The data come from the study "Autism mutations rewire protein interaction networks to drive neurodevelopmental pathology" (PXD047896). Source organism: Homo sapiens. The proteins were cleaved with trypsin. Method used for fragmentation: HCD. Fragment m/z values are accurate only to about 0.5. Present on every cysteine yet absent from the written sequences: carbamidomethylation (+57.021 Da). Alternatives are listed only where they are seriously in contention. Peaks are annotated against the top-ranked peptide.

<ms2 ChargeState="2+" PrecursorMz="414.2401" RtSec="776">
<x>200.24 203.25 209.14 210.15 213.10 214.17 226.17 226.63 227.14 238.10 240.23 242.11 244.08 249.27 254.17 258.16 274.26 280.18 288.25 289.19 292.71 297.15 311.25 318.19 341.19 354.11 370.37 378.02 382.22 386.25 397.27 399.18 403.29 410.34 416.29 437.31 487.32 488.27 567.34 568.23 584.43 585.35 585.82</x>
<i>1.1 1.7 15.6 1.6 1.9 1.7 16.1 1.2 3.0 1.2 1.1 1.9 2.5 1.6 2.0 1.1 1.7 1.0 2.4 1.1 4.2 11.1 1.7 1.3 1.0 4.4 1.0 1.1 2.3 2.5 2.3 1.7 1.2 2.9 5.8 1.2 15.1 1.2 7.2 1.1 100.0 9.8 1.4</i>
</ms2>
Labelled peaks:
b3-H2O or y2-H2O 226.17
b4-H2O 382.22
y4-H2O 410.34
b5 487.32
b5 13C 488.27
y5 584.43
y5 13C 585.35
Candidate: GVSRSPPK [possible]; alternatively DKPAQIR [unlikely]
Precursor neutral mass: 826.466 Da